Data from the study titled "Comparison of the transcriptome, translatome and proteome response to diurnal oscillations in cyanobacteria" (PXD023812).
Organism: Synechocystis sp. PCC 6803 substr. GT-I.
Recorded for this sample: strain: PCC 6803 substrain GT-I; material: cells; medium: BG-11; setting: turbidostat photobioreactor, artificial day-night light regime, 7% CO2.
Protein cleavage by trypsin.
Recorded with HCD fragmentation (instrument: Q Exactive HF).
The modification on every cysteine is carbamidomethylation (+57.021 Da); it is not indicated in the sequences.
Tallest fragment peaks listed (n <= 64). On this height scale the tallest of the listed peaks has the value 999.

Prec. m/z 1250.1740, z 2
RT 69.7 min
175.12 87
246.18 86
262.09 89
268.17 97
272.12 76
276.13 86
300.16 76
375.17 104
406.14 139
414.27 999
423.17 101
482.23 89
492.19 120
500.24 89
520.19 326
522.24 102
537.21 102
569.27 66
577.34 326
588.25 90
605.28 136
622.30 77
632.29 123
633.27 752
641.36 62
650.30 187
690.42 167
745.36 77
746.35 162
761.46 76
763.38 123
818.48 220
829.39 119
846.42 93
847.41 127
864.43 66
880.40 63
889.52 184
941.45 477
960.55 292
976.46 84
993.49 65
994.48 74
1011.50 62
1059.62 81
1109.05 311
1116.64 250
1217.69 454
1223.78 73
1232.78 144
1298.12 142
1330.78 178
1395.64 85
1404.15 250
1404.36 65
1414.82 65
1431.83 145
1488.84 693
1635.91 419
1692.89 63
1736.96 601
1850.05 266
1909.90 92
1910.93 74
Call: QFM(+15.99)NLLTFGTITGVAAGALYPAVK
Match probability: 99%
Modified residues: oxidation on M3
Precursor mass error: +3.7 ppm
Bond coverage: 20 of 23
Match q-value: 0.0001
From protein: Cytochrome b6-f complex iron-sulfur subunit 2 (petC2, P26290)
Position in protein: 17-40
Observed mass: 2498.333 Da
Order not shown by the fragments: Q1-F2, P21-A22, V23-K24
Ion assignments:
175.12 87 "none"
246.18 86 "y(2)"
262.09 89 "int M(+15.99)N"
268.17 97 "int PAV"
272.12 76 "none"
276.13 86 "b(2)"
300.16 76 "none"
375.17 104 "int M(+15.99)NL"
406.14 139 "b(3)-NH3"
414.27 999 "y(4)"
423.17 101 "b(3)"
482.23 89 "none"
492.19 120 "none"
500.24 89 "none"
520.19 326 "b(4)-NH3"
522.24 102 "int FM(+15.99)NL"
537.21 102 "b(4)"
569.27 66 "none"
577.34 326 "y(5)"
588.25 90 "none"
605.28 136 "none"
622.30 77 "a(5)"
632.29 123 "b(5)-H2O"
633.27 752 "b(5)-NH3"
641.36 62 "none"
650.30 187 "b(5)"
690.42 167 "y(6)"
745.36 77 "b(6)-H2O"
746.35 162 "b(6)-NH3"
761.46 76 "y(7)"
763.38 123 "b(6)"
818.48 220 "y(8)"
829.39 119 "none"
846.42 93 "b(7)-H2O"
847.41 127 "b(7)-NH3"
864.43 66 "b(7)"
880.40 63 "none"
889.52 184 "y(9)"
941.45 477 "none"
960.55 292 "y(10)"
976.46 84 "none"
993.49 65 "b(8)-H2O"
994.48 74 "b(8)-NH3"
1011.50 62 "b(8)"
1059.62 81 "y(11)"
1109.05 311 "none"
1116.64 250 "y(12)"
1217.69 454 "y(13)"
1223.78 73 "none"
1232.78 144 "none"
1298.12 142 "none"
1330.78 178 "y(14)"
1395.64 85 "none"
1404.15 250 "none"
1404.36 65 "none"
1414.82 65 "none"
1431.83 145 "y(15)"
1488.84 693 "y(16)"
1635.91 419 "y(17)"
1692.89 63 "none"
1736.96 601 "y(18)"
1850.05 266 "y(19)"
1909.90 92 "none"
1910.93 74 "none"